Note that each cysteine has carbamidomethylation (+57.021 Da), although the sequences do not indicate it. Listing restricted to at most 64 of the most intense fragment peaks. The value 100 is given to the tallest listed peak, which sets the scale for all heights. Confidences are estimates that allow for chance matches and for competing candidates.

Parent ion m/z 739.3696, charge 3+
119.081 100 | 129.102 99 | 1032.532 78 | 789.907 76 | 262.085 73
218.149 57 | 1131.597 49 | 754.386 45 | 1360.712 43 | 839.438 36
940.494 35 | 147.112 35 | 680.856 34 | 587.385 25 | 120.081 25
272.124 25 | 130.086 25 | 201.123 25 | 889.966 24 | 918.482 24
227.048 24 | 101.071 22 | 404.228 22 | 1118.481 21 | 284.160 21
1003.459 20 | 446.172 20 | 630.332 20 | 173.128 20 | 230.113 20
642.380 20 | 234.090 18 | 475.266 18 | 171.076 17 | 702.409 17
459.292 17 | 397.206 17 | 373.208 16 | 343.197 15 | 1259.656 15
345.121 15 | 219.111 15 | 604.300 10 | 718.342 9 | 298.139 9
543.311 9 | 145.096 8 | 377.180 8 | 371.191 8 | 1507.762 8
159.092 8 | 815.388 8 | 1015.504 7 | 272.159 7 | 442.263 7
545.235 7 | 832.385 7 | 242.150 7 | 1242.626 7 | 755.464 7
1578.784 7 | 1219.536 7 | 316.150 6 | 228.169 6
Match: VKDVTVLQNTDGNNNEAWAK
P(correct): 0.99
PTMs: none
Formula: C94H150N28O34
Monoisotopic mass: 2215.0869 Da
Precursor mass error: +0.0 ppm
Residues the ladder does not order: V1-K2, Q8-N9, G12-N13
Matched peaks:
129.102	y1-H2O
218.149	y2
147.112	y1
130.086	y1-NH3
201.123	y2-NH3
101.071	immonium Q
404.228	y3
1118.481	y10
1003.459	y9
642.380	b6
475.266	y4
343.197	b3
604.300	y5
718.342	y6
298.139	int. DVT-H2O
543.311	b5
159.092	immonium W
272.159	b5++
442.263	b4
832.385	y7
755.464	b7
1219.536	y11
316.150	int. DVT
228.169	b2

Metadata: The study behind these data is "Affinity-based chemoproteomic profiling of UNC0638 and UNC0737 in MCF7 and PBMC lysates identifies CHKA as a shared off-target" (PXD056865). The sample analysed here came from Homo sapiens. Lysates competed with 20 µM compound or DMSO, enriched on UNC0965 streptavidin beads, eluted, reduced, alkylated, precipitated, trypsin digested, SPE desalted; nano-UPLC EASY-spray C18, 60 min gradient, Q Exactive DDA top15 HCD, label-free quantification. The sample: strain: peripheral blood mononuclear cells; material: whole cell lysate; extract: affinity pull-down on immobilised UNC0965 (biotinylated UNC0638). Peptides were generated by digestion with trypsin. Instrument used: Q Exactive. Fragment m/z values are singly charged equivalents where a charge could be assigned, and as recorded otherwise.